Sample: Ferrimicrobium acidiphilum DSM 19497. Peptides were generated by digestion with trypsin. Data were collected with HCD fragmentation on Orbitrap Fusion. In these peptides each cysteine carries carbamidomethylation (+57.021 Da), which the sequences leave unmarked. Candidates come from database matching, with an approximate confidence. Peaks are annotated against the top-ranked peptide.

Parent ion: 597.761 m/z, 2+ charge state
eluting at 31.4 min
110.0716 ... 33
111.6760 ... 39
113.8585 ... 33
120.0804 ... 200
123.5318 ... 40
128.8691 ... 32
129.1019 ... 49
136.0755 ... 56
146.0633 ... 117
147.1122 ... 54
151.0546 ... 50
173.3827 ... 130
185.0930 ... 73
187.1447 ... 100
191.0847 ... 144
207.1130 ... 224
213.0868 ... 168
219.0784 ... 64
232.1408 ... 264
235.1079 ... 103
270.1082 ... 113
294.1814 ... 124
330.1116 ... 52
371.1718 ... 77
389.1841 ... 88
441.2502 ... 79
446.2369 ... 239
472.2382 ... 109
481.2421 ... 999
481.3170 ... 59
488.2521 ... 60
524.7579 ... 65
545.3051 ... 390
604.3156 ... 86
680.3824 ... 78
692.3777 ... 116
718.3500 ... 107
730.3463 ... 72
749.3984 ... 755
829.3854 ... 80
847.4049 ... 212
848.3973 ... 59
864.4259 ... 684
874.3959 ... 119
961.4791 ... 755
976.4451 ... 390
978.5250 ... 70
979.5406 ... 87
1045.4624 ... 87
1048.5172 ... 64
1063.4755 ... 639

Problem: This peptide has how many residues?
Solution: 9 residues long.

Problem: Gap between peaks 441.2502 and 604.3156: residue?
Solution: The residue matching the gap of 163.0654 is tyrosine (Y), residue mass 163.0633.

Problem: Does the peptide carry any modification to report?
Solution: The answer is no.

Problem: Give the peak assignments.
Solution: imm(F) at 120.08, y1-H2O at 129.10, imm(Y) at 136.08, y1 at 147.11, a2 at 191.08, b2 at 219.08, y2 at 294.18, b3-H2O at 330.11, y3 at 441.25, y4 at 604.32, y5 at 718.35, y6-H2O at 829.39, y6 at 847.40, y7 at 976.45, y8-H2O at 1045.46, y8 at 1063.48

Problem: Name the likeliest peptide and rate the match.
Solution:
  MSEENYFFK - high, 99%